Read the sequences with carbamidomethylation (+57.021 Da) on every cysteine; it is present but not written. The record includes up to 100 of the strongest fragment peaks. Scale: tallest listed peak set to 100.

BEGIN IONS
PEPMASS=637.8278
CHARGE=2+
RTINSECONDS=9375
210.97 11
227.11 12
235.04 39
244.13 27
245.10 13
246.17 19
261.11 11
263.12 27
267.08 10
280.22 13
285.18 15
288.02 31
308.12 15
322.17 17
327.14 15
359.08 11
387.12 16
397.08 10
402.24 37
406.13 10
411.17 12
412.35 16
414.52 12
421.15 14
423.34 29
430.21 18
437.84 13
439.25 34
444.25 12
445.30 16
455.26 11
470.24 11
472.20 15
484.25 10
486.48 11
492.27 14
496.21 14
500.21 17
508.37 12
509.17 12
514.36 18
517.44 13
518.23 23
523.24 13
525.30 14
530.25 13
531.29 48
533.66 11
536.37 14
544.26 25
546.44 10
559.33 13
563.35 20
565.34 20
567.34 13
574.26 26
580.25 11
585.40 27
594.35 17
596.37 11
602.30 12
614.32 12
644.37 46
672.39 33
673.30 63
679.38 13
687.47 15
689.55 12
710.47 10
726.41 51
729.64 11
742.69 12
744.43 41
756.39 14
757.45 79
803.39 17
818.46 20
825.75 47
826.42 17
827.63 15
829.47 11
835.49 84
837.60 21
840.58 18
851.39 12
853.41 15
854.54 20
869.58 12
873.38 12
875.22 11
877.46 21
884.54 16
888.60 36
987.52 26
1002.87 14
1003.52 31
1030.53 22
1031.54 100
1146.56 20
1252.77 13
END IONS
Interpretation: N[+0.9840]GDVMLLENLR (confidence 99%)
Precursor error: +5.8 ppm | Explained intensity: 22% | Order not shown by the fragments: N1-D3, N9-R11
Annotation: 757.45 [y6]; 726.41 [b7-H2O]; 531.29 [y4]; 644.37 [y5]; 744.43 [b7]; 402.24 [y3]; 888.60 [y7]; 288.02 [b3]; 987.52 [y8]; 518.23 [b5]; 500.21 [b5-H2O]; 387.12 [b4]; 873.38 [b8]

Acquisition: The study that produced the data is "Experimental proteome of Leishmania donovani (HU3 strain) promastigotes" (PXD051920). Sample origin: Leishmania donovani. Recorded for this sample: strain: HU3; material: promastigote cells; time: mid-logarithmic growth phase; medium: RPMI with 10% fetal bovine serum and hemin. Proteolysis: trypsin. MS instrument: LTQ Orbitrap Velos. Fragment m/z values are accurate only to about 0.5.